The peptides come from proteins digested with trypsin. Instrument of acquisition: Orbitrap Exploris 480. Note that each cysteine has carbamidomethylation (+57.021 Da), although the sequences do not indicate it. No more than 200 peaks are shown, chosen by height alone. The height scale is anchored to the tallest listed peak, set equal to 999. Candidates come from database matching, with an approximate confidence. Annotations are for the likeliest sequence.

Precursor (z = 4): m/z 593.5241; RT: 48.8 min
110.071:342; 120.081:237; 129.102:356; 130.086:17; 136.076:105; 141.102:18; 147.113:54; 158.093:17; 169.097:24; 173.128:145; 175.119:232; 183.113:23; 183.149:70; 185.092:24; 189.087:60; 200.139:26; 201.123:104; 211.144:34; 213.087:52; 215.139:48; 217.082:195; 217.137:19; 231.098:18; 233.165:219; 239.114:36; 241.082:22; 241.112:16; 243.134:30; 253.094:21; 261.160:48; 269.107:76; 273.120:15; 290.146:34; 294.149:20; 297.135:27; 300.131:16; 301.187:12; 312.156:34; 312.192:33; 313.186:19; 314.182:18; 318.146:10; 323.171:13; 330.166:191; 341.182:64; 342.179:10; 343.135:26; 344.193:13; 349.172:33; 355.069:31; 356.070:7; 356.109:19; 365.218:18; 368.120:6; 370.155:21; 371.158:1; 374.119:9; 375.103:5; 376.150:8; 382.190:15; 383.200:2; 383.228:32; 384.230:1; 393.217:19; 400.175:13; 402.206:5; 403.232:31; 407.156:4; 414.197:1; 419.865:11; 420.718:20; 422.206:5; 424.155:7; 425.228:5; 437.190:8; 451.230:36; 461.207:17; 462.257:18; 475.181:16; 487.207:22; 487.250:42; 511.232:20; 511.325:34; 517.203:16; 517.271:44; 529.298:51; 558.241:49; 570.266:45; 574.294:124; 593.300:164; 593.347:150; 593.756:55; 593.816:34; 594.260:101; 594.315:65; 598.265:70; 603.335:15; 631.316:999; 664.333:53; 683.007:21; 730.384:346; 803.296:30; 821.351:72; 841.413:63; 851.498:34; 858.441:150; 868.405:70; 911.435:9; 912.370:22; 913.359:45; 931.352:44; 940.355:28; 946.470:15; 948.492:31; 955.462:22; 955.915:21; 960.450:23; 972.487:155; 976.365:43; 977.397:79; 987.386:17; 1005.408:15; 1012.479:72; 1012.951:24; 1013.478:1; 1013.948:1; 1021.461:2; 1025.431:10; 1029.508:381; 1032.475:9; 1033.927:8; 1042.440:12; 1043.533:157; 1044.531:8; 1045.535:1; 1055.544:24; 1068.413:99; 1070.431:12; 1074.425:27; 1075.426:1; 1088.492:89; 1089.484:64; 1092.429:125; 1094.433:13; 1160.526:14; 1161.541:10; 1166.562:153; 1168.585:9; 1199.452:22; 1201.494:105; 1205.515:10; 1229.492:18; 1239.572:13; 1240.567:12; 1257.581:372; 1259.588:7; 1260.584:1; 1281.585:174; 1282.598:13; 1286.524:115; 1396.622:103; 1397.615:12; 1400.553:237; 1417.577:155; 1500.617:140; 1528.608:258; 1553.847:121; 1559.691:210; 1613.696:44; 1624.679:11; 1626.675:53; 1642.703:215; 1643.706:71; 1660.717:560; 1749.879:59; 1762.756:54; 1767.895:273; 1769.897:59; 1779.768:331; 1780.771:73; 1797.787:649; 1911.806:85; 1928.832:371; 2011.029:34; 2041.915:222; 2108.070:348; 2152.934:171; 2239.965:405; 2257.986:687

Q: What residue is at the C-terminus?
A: Arginine (R).

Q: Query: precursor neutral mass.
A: 2370.067 Da = 4 × (m/z − 1.00728).

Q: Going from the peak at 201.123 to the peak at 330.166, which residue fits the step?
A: The interval measures 129.043 and matches glutamate (E), residue mass 129.043.

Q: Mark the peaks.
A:
110.071,H immonium
136.076,Y immonium
158.093,y1-NH3
173.128,a2
175.119,y1
183.113,b2-H2O
189.087,SE-CO internal
201.123,b2
215.139,EI-CO internal
217.082,SE internal
239.114,HT internal
241.112,MH-CO internal
243.134,EI internal
253.094,DH internal
269.107,MH internal
273.120,y2-NH3
290.146,y2
300.131,GNQ internal
312.156,b3-H2O
330.166,b3
342.179,NQV internal
368.120,DDH internal
370.155,MHT internal
371.158,MHT internal isotope
382.190,IMH internal
403.232,y3
420.718,y8-H2O^2+
424.155,DHGN internal
437.190,HGNQ internal
461.207,SEIM internal
511.232,y18^4+
517.203,HTYD internal
517.271,y4
574.294,b5
631.316,y6
730.384,y7
821.351,b14^2+
841.413,y8-NH3
858.441,y8
955.462,y9-NH3
955.915,y17-H2O^2+
972.487,y9
1012.479,y10-NH3
1012.951,y18-NH3^2+
1013.478,y10-NH3 isotope
1021.461,y18^2+
1029.508,y10
1032.475,b19-H2O^2+
1166.562,y11
1205.515,b10
1281.585,y12
1282.598,y12 isotope
1396.622,y13
1397.615,y13 isotope
1559.691,y14
1624.679,b14-NH3
1660.717,y15
1779.768,b16-H2O
1780.771,b16-H2O isotope
1797.787,b16
1911.806,y17-NH3
1928.832,y17
2041.915,y18
2152.934,y19-H2O
2239.965,y20-H2O
2257.986,y20

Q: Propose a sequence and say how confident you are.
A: {"ISEIMHTYDDHGNQVGGNIDR": 0.99}